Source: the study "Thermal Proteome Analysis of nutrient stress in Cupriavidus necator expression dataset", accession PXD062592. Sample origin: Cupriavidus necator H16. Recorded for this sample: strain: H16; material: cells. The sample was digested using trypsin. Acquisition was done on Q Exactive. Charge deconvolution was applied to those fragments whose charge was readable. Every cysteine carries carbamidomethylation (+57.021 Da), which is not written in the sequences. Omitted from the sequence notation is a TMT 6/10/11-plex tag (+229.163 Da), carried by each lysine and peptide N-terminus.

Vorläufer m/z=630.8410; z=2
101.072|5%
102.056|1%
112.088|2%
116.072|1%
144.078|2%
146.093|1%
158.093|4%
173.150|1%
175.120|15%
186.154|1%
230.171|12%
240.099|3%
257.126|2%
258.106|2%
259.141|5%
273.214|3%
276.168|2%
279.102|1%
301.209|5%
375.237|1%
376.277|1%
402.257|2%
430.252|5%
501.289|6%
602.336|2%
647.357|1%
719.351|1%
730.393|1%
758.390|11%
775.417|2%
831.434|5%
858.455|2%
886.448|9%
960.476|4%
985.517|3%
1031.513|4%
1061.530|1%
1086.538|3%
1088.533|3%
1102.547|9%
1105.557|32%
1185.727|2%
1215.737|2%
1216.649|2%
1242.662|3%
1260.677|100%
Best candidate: AEAEQQVTR
Reliability: almost certain
Next best: n/a
Mods: only the fixed ones
Elemental formula: C49[13C]4H90N15[15N]O19
Monoisotopic mass: 1259.6673 Da
Explained intensity: 71%
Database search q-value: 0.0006
Species: Cupriavidus necator
Stretches of unproven order: E4-Q5
Interpreted peaks:
y1 175.12
y2 276.17
y3 375.24
y7 831.43
y8 960.48
b1 301.21
b2 430.25
b3 501.29
b5 758.39
b6 886.45
b7 985.52
y1-NH3 158.09
y2-NH3 259.14
a1 273.21
a2 402.26
a5 730.39
a6 858.46
p 1260.68
imm. Q 101.07
imm. E 102.06
imm. R-NH3 112.09
cleaved tag 230.17